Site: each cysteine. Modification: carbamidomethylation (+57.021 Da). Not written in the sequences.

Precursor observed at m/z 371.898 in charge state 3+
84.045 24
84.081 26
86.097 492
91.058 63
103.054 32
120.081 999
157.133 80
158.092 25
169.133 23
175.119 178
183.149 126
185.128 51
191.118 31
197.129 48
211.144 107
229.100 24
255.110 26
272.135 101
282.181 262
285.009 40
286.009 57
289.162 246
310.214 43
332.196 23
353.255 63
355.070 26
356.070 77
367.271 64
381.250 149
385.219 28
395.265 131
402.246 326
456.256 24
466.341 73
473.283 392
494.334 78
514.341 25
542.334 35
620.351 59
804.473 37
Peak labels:
175.119 → y1
289.162 → y2
402.246 → y3
473.283 → y4
620.351 → y5
804.473 → y7
197.129 → b2
310.214 → b3
381.250 → b4
494.334 → b5
158.092 → y1-NH3
272.135 → y2-NH3
385.219 → y3-NH3
456.256 → y4-NH3
169.133 → a2
353.255 → a4
466.341 → a5
157.133 → internal LA-CO
183.149 → internal PL-CO
185.128 → internal LA
211.144 → internal PL
282.181 → internal PLA
332.196 → internal ALF
395.265 → internal PLAL
542.334 → internal PLALF
86.097 → imm L/I
120.081 → imm F
Top hit: VPLALFALNR
Est. probability: 99%
Also possible: none
Molecular formula: C53H88N14O12
Calculated monoisotopic mass: 1112.6706 Da
Intensity explained: 89%
Bond coverage: 8 of 9
Protein: Xaa-Pro dipeptidase (PEPD, P12955)
Protein positions: 18-27
Protein's organism: Homo sapiens
Neutral mass: 1112.672 Da
Stretches of unproven order: V1-P2

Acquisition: Material from Homo sapiens was analysed. The sample: material: cell line; strain: JHOS2. Digestion of the proteins employed trypsin. Fragmented by HCD.